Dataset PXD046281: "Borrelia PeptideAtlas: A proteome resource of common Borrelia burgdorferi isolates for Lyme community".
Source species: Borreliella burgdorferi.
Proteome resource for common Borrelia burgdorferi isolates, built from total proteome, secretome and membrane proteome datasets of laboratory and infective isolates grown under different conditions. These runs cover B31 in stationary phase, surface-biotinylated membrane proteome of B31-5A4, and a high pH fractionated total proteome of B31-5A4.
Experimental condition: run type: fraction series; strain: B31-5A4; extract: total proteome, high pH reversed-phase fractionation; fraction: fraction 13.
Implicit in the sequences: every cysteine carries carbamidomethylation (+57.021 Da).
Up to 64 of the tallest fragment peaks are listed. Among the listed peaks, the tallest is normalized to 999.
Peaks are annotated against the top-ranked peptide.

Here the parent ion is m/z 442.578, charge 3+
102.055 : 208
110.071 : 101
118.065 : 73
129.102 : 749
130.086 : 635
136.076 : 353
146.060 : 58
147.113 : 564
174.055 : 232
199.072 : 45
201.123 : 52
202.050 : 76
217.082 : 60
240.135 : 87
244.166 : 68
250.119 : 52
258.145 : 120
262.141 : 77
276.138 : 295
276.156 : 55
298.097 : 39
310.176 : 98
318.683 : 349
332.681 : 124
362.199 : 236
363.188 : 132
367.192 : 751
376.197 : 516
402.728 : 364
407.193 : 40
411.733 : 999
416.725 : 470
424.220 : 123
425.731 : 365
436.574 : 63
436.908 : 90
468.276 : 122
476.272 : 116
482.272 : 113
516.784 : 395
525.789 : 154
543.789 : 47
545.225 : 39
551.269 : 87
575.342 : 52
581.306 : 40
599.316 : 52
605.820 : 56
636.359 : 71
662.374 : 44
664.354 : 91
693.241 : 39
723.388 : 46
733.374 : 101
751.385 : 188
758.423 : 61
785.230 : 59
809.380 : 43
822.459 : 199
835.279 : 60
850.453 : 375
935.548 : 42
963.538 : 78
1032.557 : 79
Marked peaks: none
First choice: unidentified
Neutral mass: 1324.712 Da